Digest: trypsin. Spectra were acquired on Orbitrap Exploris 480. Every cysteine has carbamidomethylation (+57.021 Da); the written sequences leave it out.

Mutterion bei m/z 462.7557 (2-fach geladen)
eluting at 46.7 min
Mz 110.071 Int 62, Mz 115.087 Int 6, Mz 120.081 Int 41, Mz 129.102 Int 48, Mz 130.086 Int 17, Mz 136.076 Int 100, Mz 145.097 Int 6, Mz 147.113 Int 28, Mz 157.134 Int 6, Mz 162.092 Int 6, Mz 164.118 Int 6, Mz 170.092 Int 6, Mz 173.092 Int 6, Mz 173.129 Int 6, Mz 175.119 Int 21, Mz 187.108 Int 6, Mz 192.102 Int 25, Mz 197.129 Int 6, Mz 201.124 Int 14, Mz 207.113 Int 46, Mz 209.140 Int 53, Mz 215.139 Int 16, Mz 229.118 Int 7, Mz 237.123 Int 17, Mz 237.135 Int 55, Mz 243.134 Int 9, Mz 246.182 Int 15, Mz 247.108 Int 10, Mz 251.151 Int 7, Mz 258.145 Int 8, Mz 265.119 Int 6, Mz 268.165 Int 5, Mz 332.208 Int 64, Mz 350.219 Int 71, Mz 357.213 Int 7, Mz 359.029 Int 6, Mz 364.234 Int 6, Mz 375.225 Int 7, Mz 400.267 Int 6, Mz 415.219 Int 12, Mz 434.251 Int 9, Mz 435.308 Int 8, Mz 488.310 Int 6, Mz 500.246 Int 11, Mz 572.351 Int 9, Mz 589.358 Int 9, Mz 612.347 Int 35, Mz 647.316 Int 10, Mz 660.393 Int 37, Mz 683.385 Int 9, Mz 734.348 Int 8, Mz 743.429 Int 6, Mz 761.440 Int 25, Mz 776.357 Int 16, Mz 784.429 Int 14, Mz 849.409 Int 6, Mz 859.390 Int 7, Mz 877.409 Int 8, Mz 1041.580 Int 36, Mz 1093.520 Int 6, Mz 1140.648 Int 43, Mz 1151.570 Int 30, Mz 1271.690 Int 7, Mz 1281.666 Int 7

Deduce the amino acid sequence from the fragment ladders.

The neutral mass of the precursor (m/z 462.7557, 2+) is 923.497 Da.

From a start of water plus a proton (19.018), the y ions read from the C-terminal end:
y1 147.113: +128.095 = K
y2 246.182: +99.069 = V
y3 375.225: +129.043 = E
y4 488.310: +113.085 = L/I
y5 589.358: +101.048 = T
y6 660.393: +71.035 = A
y7 761.440: +101.047 = T
Last y ion to MH+: 163.06 = Y

Matched peptide: YTATIEVK. Calculated mass: 923.496 Da. Caveat: nothing in these steps tells L from I.

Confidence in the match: 99%
Peak assignments:
mz,ion
147.113,y_1
246.182,y_2
375.225,y_3
488.310,y_4
589.358,y_5
660.393,y_6
761.440,y_7
265.119,b_2
129.102,y_1-18
130.086,y_1-17
357.213,y_3-18
743.429,y_7-18
247.108,b_2-18
237.123,a_2
415.219,internal ATIE
136.076,imm. Y